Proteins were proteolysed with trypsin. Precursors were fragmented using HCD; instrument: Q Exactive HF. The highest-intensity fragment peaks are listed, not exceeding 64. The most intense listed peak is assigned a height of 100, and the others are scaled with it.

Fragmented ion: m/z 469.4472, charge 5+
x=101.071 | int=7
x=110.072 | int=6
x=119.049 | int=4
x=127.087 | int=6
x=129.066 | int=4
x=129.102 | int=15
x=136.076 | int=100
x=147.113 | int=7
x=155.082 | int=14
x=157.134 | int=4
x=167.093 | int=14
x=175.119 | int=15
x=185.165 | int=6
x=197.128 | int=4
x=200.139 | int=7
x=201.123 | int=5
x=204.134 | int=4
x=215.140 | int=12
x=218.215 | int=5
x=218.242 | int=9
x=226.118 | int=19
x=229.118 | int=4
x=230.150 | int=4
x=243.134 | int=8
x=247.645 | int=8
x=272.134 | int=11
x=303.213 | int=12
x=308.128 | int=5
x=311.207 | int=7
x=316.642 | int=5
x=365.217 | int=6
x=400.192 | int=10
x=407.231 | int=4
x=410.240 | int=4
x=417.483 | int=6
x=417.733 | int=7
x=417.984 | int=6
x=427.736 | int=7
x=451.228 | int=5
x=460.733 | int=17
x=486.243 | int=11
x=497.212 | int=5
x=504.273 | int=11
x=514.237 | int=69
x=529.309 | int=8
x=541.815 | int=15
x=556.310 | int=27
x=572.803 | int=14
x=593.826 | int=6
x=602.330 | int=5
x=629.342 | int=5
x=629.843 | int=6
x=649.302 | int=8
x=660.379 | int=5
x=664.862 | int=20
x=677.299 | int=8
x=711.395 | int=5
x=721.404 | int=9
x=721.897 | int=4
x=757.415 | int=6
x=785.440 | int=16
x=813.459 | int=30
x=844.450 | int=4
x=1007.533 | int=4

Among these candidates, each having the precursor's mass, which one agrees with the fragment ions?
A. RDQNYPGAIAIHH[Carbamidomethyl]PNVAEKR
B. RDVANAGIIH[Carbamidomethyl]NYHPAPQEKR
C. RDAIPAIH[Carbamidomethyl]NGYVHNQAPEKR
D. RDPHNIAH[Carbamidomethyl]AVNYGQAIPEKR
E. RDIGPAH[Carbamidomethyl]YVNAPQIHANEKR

A.

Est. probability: 0.85
Peak annotations: 101.071 is immonium Q, 110.072 is immonium H, 127.087 is int PG-CO, 129.066 is int GA, 136.076 is immonium Y, 155.082 is int PG, 175.119 is y1, 226.118 is int PGA, 272.134 is b2, 303.213 is y2, 400.192 is b3, 407.231 is y7++, 410.240 is int PGAIA, 486.243 is a4, 497.212 is b4-NH3, 504.273 is y8++, 514.237 is b4, 556.310 is y15+++, 572.803 is y9++, 629.342 is y10++, 629.843 is y10++ iso1, 649.302 is a5, 664.862 is y11++, 677.299 is b5, 721.404 is y12++, 785.440 is y14++, 813.459 is y7, 1007.533 is y8